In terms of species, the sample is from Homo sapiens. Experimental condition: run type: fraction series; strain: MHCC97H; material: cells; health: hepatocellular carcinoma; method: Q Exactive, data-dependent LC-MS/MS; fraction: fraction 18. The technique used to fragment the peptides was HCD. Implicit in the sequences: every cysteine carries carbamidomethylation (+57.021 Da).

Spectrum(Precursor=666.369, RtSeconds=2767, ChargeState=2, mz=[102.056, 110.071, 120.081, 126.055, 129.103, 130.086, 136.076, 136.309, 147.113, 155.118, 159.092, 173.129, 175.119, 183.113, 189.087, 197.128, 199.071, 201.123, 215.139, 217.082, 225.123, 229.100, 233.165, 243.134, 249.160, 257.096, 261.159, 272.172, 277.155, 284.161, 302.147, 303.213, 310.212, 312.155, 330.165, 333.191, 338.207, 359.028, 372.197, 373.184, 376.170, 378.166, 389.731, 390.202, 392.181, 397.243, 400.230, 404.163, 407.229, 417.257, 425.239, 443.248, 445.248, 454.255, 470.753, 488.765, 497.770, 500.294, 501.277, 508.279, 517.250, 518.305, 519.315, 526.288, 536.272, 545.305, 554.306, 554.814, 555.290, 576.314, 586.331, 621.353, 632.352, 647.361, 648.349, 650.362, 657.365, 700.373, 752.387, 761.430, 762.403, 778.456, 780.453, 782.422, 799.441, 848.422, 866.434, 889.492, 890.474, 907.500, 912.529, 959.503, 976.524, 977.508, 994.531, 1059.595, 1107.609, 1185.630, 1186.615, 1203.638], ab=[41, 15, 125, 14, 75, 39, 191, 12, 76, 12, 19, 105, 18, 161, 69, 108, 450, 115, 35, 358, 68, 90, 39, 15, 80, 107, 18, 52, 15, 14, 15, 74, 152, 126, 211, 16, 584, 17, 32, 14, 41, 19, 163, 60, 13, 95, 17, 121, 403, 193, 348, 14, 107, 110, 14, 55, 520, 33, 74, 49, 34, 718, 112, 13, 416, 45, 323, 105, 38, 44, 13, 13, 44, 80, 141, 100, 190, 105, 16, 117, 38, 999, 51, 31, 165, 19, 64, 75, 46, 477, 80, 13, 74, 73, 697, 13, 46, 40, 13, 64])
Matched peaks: y_1 at 147.113, y_2 at 303.213, y_3 at 417.257, y_4 at 518.305, y_5++ at 333.191, y_6 at 778.456, y_6++ at 389.731, y_7 at 907.500, y_7++ at 454.255, y_8 at 994.531, y_8++ at 497.770, y_9 at 1107.609, y_9++ at 554.306, b_2 at 225.123, b_3 at 338.207, b_4 at 425.239, b_10 at 1185.630, y_1-H2O at 129.103, y_1-NH3 at 130.086, y_3-NH3 at 400.230, y_4-H2O at 500.294, y_4-NH3 at 501.277, y_5-H2O at 647.361, y_5-NH3 at 648.349, y_6-NH3 at 761.430, y_7-H2O at 889.492, y_7-NH3 at 890.474, y_7-H2O++ at 445.248, y_8-H2O at 976.524, y_8-NH3 at 977.508, y_8-H2O++ at 488.765, y_9-H2O++ at 545.305, b_4-H2O at 407.229, b_5-H2O at 536.272, a_2 at 197.128, a_3 at 310.212, a_4 at 397.243, precursor-H2O++ at 657.365, internal-LS-CO at 173.129, internal-LS-H2O at 183.113, internal-SE-CO at 189.087, internal-SE-H2O at 199.071, internal-LS at 201.123, internal-EL-CO at 215.139, internal-SE at 217.082, internal-LF-CO at 233.165, internal-EL at 243.134, internal-LF at 261.159, internal-LSE-H2O at 312.155, internal-LSE at 330.165, internal-TNR at 372.197, internal-ELF at 390.202, internal-LLSE at 443.248, imm E at 102.056, imm F at 120.081
Peptide call: (pyro)-QLLSELFTNRK (0.70); else (pyro)-QLISELFTNRK (0.30)
Leucine and isoleucine cannot be told apart here.
Measured neutral mass: 1330.723 Da